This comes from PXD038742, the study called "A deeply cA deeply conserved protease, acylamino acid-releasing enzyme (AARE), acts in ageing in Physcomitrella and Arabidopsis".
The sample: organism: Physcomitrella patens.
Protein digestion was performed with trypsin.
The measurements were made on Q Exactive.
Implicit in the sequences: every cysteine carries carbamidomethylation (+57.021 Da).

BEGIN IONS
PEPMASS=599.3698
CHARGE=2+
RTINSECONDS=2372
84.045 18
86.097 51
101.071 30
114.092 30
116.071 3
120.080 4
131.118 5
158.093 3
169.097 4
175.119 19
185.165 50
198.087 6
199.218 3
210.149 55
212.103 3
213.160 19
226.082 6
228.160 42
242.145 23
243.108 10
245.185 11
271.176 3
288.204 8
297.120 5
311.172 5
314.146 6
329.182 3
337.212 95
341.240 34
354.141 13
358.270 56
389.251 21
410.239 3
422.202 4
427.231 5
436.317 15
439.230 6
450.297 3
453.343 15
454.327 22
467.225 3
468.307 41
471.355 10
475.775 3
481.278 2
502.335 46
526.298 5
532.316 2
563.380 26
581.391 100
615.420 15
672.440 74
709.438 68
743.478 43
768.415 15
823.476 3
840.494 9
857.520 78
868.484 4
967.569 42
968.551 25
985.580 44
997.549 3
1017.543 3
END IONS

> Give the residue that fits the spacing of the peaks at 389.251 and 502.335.
The step is 113.084; leucine or isoleucine (L/I) has residue mass 113.084 and matches it.

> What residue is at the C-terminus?
R = arginine.

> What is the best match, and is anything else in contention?
VLQNAGILTLR
Posterior probability: 0.99

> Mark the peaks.
857.52 [y8]; 672.44 [y6]; 86.10 [imm(L/I)]; 185.17 [a2]; 502.34 [y4]; 985.58 [y9]; 743.48 [y7]; 967.57 [y9-H2O]; 101.07 [imm(Q)]; 968.55 [y9-NH3]; 389.25 [y3]; 213.16 [b2]; 175.12 [y1]; 84.05 [imm(Q-NH3)]; 615.42 [y5]; 243.11 [internal QN]; 840.49 [y8-NH3]; 288.20 [y2]; 314.15 [internal QNA]; 427.23 [internal LQNA]; 526.30 [b5]; 158.09 [y1-NH3]; 271.18 [y2-NH3]

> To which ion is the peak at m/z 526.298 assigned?
The ion at m/z 526.298 is b5, corresponding to the first 5 residues (VLQNA), charge 1+.